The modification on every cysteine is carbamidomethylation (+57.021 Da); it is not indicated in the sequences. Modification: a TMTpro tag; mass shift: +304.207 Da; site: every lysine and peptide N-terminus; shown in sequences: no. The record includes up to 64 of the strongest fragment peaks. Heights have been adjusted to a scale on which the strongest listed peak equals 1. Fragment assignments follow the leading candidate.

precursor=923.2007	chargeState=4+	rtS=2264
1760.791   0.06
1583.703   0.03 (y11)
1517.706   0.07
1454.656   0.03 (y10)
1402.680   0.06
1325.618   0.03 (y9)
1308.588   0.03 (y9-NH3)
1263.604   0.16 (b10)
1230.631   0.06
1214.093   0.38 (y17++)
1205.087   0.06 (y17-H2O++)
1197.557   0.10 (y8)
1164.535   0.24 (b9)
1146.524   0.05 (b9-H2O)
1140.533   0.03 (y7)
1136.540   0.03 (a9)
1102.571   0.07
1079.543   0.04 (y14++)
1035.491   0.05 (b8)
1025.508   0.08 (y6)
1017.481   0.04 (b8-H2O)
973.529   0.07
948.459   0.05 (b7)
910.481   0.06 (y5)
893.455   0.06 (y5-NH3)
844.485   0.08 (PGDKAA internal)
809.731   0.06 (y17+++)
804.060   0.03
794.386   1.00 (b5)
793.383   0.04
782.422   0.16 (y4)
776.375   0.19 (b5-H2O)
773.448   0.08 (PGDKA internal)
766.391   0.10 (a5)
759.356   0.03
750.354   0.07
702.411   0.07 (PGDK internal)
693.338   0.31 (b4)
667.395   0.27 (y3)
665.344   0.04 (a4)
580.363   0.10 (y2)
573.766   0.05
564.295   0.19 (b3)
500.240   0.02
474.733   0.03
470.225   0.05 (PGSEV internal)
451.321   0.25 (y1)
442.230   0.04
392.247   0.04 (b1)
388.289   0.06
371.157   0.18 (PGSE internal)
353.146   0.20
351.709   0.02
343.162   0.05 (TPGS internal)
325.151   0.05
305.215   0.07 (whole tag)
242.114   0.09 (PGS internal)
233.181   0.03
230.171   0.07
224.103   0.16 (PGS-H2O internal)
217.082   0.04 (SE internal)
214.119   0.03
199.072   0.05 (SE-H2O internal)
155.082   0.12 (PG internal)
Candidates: {"SGDETPGSEVPGDKAAEEQGDDQDSEK": 0.99}
PTMs: only the fixed ones; Elemental formula: C133[13C]21H244N34[15N]6O63; Theoretical neutral mass: 3688.7646 Da; Intensity explained: 82%; Cleavages seen: 20 of 26

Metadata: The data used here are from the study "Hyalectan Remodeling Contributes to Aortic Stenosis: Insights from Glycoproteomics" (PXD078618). Organism of origin: Homo sapiens. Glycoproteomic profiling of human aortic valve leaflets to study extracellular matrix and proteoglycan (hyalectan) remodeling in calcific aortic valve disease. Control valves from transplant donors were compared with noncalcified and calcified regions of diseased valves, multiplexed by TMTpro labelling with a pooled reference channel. Guanidine HCl extracts of valve leaflets; reduction, alkylation, trypsin/LysC digestion, C18 cleanup, TMTpro 16plex labelling, HILIC-Z glycopeptide enrichment into 16 fractions; nanoLC C18 on Orbitrap Ascend with HCD-alt-EThcD. Sample details: material: aortic valve leaflet; extract: guanidine HCl extract, glycopeptide enriched (HILIC-Z); multiplexed groups: control valve, noncalcified and calcified regions of diseased valve, pooled reference. Protein digestion was performed with trypsin. Fragmentation by HCD; spectra measured on Orbitrap Ascend.